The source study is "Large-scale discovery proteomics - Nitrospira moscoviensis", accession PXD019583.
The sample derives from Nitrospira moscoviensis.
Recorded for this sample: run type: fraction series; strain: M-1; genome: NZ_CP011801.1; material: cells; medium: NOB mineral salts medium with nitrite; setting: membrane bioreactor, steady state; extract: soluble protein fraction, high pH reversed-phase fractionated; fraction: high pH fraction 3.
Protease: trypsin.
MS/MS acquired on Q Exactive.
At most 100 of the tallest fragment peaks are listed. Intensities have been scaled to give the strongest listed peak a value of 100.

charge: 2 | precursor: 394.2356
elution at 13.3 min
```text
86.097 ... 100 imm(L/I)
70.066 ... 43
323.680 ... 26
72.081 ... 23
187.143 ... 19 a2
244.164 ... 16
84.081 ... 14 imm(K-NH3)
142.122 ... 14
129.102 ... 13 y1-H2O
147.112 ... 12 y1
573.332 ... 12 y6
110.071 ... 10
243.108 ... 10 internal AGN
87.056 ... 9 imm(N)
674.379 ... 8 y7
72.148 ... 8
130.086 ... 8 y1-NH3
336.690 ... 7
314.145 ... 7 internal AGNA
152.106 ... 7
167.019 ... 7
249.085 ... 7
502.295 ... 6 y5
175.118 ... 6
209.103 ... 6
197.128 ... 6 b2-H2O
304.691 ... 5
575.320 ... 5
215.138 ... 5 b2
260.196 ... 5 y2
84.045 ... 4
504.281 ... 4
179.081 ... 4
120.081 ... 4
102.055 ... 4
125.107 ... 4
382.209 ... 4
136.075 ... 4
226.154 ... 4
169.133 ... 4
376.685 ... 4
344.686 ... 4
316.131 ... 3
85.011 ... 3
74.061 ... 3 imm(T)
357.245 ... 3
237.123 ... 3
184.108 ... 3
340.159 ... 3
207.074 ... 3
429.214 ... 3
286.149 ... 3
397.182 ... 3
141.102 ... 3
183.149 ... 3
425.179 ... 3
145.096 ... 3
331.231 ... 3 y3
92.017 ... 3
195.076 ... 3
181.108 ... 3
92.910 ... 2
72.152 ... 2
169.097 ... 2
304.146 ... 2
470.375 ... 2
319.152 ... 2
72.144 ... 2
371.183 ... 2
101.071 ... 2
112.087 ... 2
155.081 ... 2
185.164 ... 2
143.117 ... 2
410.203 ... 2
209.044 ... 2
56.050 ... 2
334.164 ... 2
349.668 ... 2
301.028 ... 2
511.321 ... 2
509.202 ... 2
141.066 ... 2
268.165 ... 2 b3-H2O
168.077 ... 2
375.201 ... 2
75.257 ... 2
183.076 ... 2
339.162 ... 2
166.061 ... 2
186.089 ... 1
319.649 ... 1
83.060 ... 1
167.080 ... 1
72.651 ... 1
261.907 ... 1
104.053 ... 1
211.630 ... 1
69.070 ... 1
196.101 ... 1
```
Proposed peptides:
1. LTAGNALK (0.99)
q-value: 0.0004 | Species: Nitrospira moscoviensis | Precursor neutral mass: 786.457 Da